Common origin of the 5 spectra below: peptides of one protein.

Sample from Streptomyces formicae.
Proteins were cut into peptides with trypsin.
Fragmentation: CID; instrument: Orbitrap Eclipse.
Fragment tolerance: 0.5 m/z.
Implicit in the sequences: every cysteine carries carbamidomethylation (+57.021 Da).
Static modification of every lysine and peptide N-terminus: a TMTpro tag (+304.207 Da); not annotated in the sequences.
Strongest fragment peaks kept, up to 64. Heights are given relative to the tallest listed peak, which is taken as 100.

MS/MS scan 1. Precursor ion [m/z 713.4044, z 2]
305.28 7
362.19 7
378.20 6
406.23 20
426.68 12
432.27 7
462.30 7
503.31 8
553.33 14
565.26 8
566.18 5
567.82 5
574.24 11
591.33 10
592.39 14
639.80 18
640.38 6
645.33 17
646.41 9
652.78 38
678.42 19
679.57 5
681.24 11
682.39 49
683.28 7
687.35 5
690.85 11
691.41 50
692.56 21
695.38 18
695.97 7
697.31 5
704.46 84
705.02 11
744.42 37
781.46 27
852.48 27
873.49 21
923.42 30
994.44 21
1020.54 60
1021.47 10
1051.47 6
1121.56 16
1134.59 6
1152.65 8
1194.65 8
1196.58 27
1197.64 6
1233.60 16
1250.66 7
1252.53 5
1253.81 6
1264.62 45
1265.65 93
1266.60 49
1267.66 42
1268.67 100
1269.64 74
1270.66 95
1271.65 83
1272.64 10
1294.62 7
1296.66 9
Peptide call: TFEVAAAGTVR
Reliability: 99%
Next best: none
Fragment annotation:
704.46 precursor-18^2
1020.54 y10
682.39 b3
744.42 y8
923.42 b6
852.48 b5
781.46 b4
994.44 b7
873.49 y9
406.23 b1
645.33 y7
1233.60 b10-18
553.33 b2
574.24 y6
1021.47 y10 13C
646.41 y7 13C
1152.65 b9
503.31 y5
683.28 b3 13C
432.27 y4
1051.47 b8
1134.59 b9-18
378.20 a1

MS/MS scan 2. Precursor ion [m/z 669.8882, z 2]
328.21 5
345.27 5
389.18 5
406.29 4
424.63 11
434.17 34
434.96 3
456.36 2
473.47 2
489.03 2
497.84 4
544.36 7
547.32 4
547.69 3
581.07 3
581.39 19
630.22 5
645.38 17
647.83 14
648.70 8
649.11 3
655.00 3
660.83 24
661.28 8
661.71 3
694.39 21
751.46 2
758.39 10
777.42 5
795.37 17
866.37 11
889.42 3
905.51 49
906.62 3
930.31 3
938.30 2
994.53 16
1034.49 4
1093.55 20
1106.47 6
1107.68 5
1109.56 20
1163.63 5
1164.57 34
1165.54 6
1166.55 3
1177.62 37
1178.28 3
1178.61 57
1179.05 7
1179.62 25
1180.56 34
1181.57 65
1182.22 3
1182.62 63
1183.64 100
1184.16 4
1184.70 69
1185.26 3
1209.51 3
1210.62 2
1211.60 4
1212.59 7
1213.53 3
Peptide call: EFLTAQVAR
Reliability: 99%
Next best: none
Fragment annotation:
905.51 y8
434.17 b1
1164.57 b8
660.83 precursor-18^2
694.39 b3
1093.55 b7
581.39 b2
645.38 y6
795.37 b4
994.53 b6
866.37 b5
758.39 y7
544.36 y5
1165.54 b8 13C
345.27 y3
777.42 b4-18
328.21 y3-17
406.29 a1
906.62 y8 13C

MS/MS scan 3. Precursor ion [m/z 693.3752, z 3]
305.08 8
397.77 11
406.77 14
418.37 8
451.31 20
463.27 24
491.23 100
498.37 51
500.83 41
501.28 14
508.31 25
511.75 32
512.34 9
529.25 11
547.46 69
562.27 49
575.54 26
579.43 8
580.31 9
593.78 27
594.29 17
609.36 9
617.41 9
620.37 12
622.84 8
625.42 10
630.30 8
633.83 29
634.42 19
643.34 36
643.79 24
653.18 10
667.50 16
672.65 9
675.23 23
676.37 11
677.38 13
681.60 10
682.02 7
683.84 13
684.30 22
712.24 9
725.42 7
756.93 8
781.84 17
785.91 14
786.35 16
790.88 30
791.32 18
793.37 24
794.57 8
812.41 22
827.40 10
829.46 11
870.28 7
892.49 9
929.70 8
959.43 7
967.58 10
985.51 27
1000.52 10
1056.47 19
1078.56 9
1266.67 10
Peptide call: ESVPVLAGEVVDASVM(+15.99)R
Reliability: 99%
Next best: none
Fragment annotation:
491.23 y4-17
562.27 y5-17
643.34 b10^2
511.75 y9^2
593.78 b9^2
575.54 y11^2
508.31 y4
793.37 y7
634.42 b10-18^2
786.35 b13^2
677.38 y6-17
620.37 b3
529.25 b8^2
829.46 b14^2
681.60 y13^2
1000.52 b7
1078.56 y10
892.49 y8
622.84 y12-18^2
929.70 b6
579.43 y5
794.57 y7 13C
870.28 b15-18^2

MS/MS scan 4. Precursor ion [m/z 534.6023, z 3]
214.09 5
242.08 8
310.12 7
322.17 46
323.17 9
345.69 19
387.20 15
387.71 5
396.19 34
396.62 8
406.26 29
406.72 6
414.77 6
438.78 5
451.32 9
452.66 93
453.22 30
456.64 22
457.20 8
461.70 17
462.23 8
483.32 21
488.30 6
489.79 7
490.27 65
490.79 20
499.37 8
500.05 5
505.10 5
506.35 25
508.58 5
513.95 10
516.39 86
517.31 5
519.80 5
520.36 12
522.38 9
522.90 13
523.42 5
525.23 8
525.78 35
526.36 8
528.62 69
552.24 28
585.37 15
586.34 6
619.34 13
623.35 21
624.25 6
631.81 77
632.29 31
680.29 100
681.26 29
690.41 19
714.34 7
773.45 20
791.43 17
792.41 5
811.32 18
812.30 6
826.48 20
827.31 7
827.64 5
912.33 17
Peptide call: TNVATMGADDFR
Reliability: 99%
Next best: none
Fragment annotation:
680.29 y6
452.66 b6-18^2
631.81 b10-18^2
528.62 precursor-18^3
490.27 b7^2
322.17 y2
525.78 b8^2
396.19 b5^2
406.26 b1 or y7^2
681.26 y6 13C
552.24 y4
456.64 y8^2
623.35 y5
483.32 y9-18^2
773.45 b5-18
690.41 b4
811.32 y7
791.43 b5
912.33 y8
461.70 b6^2
619.34 b3
520.36 b2
714.34 b11^2
812.30 y7 13C
624.25 y5 13C
792.41 b5 13C

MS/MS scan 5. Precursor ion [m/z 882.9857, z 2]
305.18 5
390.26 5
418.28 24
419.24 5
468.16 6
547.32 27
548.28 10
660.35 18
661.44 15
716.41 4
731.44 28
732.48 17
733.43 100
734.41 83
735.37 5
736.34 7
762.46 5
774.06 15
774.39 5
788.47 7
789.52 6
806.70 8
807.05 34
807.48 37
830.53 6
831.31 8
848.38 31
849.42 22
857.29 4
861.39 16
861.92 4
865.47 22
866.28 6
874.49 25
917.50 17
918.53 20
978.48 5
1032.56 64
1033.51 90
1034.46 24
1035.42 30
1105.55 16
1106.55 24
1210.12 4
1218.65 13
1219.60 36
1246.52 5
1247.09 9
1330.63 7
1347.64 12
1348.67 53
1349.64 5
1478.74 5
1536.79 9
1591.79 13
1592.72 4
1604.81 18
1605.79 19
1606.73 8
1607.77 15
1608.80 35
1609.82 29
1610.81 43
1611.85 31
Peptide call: IELAGEDGSTTVLR
Reliability: 99%
Next best: none
Fragment annotation:
733.43 y7
1032.56 b7
848.38 y8
731.44 b4
547.32 b2
418.28 b1
1034.46 y10
660.35 b3
732.48 b4 13C
917.50 b6
1105.55 y11
1218.65 y12
1347.64 y13
548.28 b2 13C
831.31 y8-17
788.47 b5
1330.63 y13-17
830.53 y8-18
419.24 b1 13C
390.26 a1
716.41 y7-17

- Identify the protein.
  Isocitrate dehydrogenase [NADP] (KY5_1371c, A0A291Q3V9).

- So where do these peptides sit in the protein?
  TNVATMGADDFR (171-182), IELAGEDGSTTVLR (198-211), ESVPVLAGEVVDASVMR (212-228), EFLTAQVAR (234-242), TFEVAAAGTVR (424-434).

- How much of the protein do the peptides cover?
  Covered residues: 63/739 (9%).